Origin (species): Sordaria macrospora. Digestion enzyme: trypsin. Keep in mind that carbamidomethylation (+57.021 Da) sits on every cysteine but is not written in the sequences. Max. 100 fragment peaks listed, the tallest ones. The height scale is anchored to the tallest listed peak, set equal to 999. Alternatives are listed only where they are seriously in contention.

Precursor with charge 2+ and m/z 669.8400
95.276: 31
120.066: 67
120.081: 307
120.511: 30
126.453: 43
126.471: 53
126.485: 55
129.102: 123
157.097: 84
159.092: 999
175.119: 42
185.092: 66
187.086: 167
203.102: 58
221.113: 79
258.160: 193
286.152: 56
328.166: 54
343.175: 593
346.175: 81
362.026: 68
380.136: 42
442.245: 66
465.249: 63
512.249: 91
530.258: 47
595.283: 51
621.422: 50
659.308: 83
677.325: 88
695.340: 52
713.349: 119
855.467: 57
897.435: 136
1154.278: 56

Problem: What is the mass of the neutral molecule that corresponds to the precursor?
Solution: Using (m/z − 1.00728) × 2, the mass is 1337.665 Da.

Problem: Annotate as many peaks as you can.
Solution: y1 (120.066), y2 (221.113), y6 (713.349), y8 (897.435), b2 (157.097), b3 (343.175), b4 (442.245), y2-H2O (203.102), y6-H2O (695.340), a2 (129.102), int PS (185.092), int PTF-H2O (328.166), int PTF (346.175), int PSPTF (530.258), int PSPTFF (677.325), Imm-F (120.081), Imm-W (159.092)

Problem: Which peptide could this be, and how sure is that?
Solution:
1. GVWVPSPTFFTT: 99%

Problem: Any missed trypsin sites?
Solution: No, none.

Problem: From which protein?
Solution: Aldolase (SMACR_07611, A0A8S9A0F1), residues 10 to 21.

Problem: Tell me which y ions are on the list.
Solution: y1, y2, y6 and y8.

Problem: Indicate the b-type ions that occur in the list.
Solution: b2, b3 and b4.